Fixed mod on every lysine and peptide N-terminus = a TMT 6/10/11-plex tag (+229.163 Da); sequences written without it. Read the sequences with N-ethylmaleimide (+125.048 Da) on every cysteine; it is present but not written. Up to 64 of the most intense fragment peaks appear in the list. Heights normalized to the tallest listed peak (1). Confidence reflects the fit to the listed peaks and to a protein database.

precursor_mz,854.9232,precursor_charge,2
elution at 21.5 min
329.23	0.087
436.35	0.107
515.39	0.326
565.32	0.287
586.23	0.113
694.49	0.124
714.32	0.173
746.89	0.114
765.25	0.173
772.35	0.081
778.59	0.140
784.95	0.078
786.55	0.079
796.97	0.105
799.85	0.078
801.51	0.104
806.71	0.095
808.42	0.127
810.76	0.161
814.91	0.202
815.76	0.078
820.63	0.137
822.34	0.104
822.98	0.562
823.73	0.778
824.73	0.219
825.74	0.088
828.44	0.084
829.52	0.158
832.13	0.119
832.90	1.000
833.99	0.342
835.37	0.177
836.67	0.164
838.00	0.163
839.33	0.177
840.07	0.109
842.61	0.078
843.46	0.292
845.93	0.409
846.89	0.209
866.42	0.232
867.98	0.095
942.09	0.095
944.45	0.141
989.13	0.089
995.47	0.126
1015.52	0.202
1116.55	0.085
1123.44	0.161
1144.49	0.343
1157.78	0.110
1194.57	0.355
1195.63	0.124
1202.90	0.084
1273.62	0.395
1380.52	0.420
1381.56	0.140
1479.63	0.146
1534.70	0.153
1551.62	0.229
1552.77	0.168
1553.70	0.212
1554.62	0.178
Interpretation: VGEAQETAEEFNR
Chance of being right: 0.99
PTMs: only the fixed ones | Chemical formula: C69[13C]4H114N19[15N]O27 | Monoisotopic mass: 1707.8267 Da | Precursor mass error: +3.0 ppm | Backbone bonds with an ion: 10 of 12 | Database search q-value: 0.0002 | Stretches of unproven order: G2-E3, F11-N12
Peak identities:
y12: 1380.52
p-H2O²⁺: 845.93
b10: 1273.62
y10: 1194.57
b9: 1144.49
b3: 515.39
b6: 843.46
y4: 565.32
y7: 866.42
b8: 1015.52
y6: 765.25
b5: 714.32
y9: 1123.44
b12: 1534.70
b7: 944.45
y12 13C: 1381.56
y8: 995.47
y10 13C: 1195.63
b4: 586.23
y3: 436.35
b1: 329.23
a9: 1116.55

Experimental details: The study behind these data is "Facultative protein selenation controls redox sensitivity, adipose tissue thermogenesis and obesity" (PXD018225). The sample material stems from Mus musculus. Peptides were generated by digestion with trypsin. Acquisition: CID on LTQ Orbitrap Velos. Fragment m/z values are accurate only to about 0.5.